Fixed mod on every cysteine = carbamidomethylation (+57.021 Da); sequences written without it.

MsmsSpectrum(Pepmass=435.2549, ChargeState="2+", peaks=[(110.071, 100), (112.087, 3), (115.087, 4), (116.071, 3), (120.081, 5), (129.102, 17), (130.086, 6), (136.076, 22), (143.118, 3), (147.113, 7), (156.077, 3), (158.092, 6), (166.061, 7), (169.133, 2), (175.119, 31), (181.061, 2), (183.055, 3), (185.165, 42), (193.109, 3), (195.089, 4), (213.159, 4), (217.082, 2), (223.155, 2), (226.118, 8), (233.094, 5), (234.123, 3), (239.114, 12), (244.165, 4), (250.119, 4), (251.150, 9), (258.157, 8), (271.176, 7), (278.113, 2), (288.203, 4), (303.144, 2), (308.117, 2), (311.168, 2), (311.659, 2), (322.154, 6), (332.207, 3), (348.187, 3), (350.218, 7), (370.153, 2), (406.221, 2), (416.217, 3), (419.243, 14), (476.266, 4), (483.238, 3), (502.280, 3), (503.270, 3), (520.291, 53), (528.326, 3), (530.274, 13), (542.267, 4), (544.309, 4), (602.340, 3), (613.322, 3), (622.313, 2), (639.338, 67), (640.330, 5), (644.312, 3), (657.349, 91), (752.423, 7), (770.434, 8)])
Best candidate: VIHTMIR
Confidence: 0.99
Calculated monoisotopic mass: 868.4953 Da
Mass error: -0.1 ppm
Share of listed intensity explained: 71%
Residues whose order the peaks leave open: none
Explained peaks: {"y1": 175.119, "y2": 288.203, "y3": 419.243, "y4": 520.291, "y5": 657.349, "y6": 770.434, "b2": 213.159, "b3": 350.218, "y1-NH3": 158.092, "y2-NH3": 271.176, "y4-H2O": 502.280, "y5-H2O": 639.338, "y6-H2O": 752.423, "b3-H2O": 332.207, "a2": 185.165, "internal-IH-CO": 223.155, "internal-TM": 233.094, "internal-HT": 239.114, "internal-IH": 251.150, "internal-HTM": 370.153, "internal-IHTM": 483.238, "immonium H": 110.071, "immonium R-NH3": 112.087}

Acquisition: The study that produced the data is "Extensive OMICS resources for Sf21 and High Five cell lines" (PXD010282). Species listed for the study: Spodoptera frugiperda and Trichoplusia ni. Experimental condition: strain: Sf21; material: cells; extract: tryptic peptides, high pH reversed-phase prefractionated; method: MaxQuant Andromeda peak list, HCD FTMS. Peptides were produced with trypsin as the protease. Processing: isotope clusters collapsed and converted to charge 1; other peaks left as measured.